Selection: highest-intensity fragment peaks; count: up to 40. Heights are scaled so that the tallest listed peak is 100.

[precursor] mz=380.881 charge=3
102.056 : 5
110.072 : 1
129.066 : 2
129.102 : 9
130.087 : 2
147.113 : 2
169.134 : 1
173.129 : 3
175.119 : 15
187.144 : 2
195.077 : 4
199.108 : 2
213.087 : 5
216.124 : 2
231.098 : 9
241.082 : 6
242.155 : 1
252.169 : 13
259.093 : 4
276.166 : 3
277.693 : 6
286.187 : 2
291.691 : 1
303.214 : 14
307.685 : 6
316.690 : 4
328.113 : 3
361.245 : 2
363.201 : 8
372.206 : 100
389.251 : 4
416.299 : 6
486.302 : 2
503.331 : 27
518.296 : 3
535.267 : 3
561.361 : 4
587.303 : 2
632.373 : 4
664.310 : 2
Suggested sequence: HQRSESLRK [99%]
Modified residues: none | Molecular formula: C46H81N19O15 | Theoretical neutral mass: 1139.6160 Da | Explained intensity: 33% | Bond coverage: 5 of 8 | Neutral mass: 1139.621 Da
Interpreted peaks:
102.056  imm(E)
110.072  imm(H)
129.102  y1-H2O
130.087  y1-NH3
147.113  y1
252.169  y4(2+)
286.187  y2-NH3
303.214  y2
307.685  y5-H2O(2+)
316.690  y5(2+)
416.299  y3
486.302  y4-NH3
503.331  y4
632.373  y5

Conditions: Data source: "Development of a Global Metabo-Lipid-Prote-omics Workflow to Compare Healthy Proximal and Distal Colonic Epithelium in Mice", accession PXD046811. Organism(s): Mus musculus. Sample conditions: genotype: wild type; health: healthy. Peptides were generated by digestion with trypsin. Fragment spectra were generated by HCD and measured on Q Exactive HF-X.